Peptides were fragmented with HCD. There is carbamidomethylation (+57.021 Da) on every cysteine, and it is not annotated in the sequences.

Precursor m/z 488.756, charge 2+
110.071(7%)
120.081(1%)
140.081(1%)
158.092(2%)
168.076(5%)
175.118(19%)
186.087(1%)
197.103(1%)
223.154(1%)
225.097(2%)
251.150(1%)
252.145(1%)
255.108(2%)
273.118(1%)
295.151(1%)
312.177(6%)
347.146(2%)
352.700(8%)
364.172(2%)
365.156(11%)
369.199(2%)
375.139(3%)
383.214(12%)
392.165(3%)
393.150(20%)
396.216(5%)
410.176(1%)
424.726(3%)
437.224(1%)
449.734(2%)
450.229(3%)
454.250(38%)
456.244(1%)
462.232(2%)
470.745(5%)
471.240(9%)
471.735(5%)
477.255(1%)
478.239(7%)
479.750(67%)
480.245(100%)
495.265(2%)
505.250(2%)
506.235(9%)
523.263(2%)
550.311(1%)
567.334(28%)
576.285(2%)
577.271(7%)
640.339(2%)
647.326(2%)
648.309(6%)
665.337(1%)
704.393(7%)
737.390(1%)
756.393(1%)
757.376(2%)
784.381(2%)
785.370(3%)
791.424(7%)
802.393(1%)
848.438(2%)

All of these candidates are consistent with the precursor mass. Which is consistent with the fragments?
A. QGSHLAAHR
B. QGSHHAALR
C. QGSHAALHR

A, QGSHLAAHR. In terms of matched b and y ions, the counts are 17 for A, 12 for B and 14 for C.

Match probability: 99%
Fragment annotation: 110.071 is imm. H | 158.092 is a2+ | 168.076 is b2-H2O+ | 175.118 is y1+ | 186.087 is b2+ | 197.103 is SH-CO internal | 223.154 is HL-CO internal | 225.097 is SH internal | 251.150 is HL internal | 255.108 is b3-H2O+ | 273.118 is b3+ | 295.151 is y2-NH3+ | 312.177 is y2+ | 352.700 is y6++ | 383.214 is y3+ | 392.165 is b4-H2O+ | 393.150 is b4-NH3+ | 396.216 is y7++ | 410.176 is b4+ | 424.726 is y8++ | 437.224 is y4-NH3+ | 454.250 is y4+ | 479.750 is precursor-H2O++ | 480.245 is precursor-NH3++ | 495.265 is a5+ | 505.250 is b5-H2O+ | 506.235 is b5-NH3+ | 523.263 is b5+ | 550.311 is y5-NH3+ | 567.334 is y5+ | 576.285 is b6-H2O+ | 577.271 is b6-NH3+ | 647.326 is b7-H2O+ | 648.309 is b7-NH3+ | 665.337 is b7+ | 704.393 is y6+ | 784.381 is b8-H2O+ | 785.370 is b8-NH3+ | 791.424 is y7+ | 802.393 is b8+ | 848.438 is y8+